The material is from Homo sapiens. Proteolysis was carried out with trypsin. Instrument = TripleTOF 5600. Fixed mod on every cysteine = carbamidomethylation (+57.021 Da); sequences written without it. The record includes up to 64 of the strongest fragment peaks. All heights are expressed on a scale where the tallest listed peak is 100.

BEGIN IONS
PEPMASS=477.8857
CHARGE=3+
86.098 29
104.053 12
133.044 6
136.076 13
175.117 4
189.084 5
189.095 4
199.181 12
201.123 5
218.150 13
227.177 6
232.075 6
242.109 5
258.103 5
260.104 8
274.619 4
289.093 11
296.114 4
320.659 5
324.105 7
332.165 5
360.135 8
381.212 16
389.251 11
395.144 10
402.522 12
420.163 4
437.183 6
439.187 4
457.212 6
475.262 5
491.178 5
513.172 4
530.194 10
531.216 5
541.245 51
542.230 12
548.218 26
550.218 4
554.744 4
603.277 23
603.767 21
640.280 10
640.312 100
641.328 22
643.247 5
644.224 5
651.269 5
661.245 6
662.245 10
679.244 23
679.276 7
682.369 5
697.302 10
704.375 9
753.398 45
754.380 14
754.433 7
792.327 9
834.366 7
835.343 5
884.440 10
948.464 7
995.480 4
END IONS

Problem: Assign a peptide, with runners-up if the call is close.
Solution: STACQMLVCYAK
Conf.: 99%

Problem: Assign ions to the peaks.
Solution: 86.098 -> L/I immonium; 104.053 -> M immonium; 133.044 -> C(cam) immonium; 136.076 -> Y immonium; 189.084 -> b2; 201.123 -> y2-NH3; 218.150 -> y2; 232.075 -> int AC; 242.109 -> b3-H2O; 320.659 -> y5^2; 360.135 -> int ACQ; 381.212 -> y3; 420.163 -> b4; 530.194 -> b5-H2O; 541.245 -> y4; 548.218 -> b5; 640.312 -> y5; 661.245 -> b6-H2O; 679.244 -> b6; 753.398 -> y6; 792.327 -> b7; 884.440 -> y7; 995.480 -> y8-NH3

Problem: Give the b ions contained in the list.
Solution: b2, b4, b5, b6 and b7.

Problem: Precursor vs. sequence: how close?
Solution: Calculated m/z: 477.8858; error: -0.2 ppm.

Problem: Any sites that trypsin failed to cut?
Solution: None.